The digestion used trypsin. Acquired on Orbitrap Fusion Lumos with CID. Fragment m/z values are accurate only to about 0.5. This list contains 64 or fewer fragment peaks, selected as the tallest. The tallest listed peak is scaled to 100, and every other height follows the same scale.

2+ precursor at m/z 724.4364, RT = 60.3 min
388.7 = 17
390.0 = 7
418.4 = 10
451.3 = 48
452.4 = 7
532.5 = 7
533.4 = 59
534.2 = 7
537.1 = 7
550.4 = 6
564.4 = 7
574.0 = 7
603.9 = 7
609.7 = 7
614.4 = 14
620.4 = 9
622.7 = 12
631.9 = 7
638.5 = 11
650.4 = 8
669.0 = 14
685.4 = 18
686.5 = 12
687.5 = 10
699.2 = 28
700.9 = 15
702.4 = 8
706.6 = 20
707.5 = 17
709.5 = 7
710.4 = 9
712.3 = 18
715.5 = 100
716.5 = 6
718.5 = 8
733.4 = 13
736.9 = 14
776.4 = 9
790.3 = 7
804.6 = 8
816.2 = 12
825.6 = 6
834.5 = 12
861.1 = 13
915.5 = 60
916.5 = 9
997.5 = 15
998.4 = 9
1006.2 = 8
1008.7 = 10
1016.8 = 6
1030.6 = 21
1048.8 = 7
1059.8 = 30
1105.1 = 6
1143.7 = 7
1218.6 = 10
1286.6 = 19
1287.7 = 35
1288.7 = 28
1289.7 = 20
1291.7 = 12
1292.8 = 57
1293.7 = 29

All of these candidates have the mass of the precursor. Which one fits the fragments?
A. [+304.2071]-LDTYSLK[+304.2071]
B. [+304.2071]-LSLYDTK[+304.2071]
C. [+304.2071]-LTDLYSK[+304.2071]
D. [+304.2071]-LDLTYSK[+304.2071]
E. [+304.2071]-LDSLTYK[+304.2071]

E, peptide [+304.2071]-LDSLTYK[+304.2071]. Matches (b and y ions) = 7 for A, 4 for B, 4 for C, 6 for D and 11 for E.

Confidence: 99%
Interpreted peaks: 451.3 (y1) | 614.4 (y2) | 915.5 (y5) | 1030.6 (y6) | 418.4 (b1) | 533.4 (b2) | 620.4 (b3) | 733.4 (b4) | 834.5 (b5) | 997.5 (b6) | 452.4 (y1 iso1) | 534.2 (b2 iso1) | 916.5 (y5 iso1) | 998.4 (b6 iso1)